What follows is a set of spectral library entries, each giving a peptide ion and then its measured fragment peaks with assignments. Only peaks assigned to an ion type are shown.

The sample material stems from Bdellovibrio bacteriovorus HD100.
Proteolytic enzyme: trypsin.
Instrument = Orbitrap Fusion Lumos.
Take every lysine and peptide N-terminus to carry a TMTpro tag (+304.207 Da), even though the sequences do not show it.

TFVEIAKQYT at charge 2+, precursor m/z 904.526
699.437 60 b7++
763.465 91 b8++
781.440 95 b4
843.491 60 y4
844.992 100 b9++
894.516 67 b5
965.555 58 b6
Confidence: 99%

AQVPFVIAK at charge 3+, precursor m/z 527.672
217.133 11 internal PF-CO
245.128 16 internal PF
261.681 1 y2++
305.215 3 whole tag
344.197 8 internal VPF
348.256 2 a1
376.252 8 b1
451.320 38 y1
476.312 3 a2
504.309 53 b2
522.357 64 y2
575.382 9 a3
603.378 100 b3
635.440 30 y3
700.427 2 b4
734.509 9 y4
819.503 7 a5
847.498 33 b5
881.581 2 y5
918.577 3 a6
946.568 8 b6
Confidence: 99%

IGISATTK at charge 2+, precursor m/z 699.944
305.214 46 whole tag
390.304 49 a1
418.299 100 b1
451.319 75 y1
475.318 40 b2
552.367 41 y2
560.408 24 a3
588.405 49 b3
653.412 47 y3
675.437 34 b4
690.940 25 precursor-H2O++
724.452 20 y4
728.463 12 b5-H2O
746.473 23 b5
811.483 70 y5
847.520 27 b6
924.572 11 y6
930.558 10 b7-H2O
948.569 16 b7
981.587 82 y7
Confidence: 99%

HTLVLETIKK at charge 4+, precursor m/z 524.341
221.640 48 b1++
263.159 64 b2-H2O++
272.164 100 b2++
305.215 37 whole tag
319.699 16 b3-H2O++
328.706 57 b3++
378.240 27 b4++
414.277 15 a1
442.272 53 b1
442.314 62 y2++
451.321 51 y1
498.855 25 y3++
540.379 14 y4-H2O++
543.320 54 b2
549.380 49 y4++
613.902 56 y5++
656.403 30 b3
670.443 72 y6++
719.975 27 y7++
755.467 15 b4
Confidence: 99%

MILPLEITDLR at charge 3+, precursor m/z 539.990
288.202 54 y2
436.254 66 b1
549.338 100 b2
617.361 25 y5
662.423 57 b3
746.403 54 y6
859.488 24 y7
956.538 32 y8
Confidence: 99%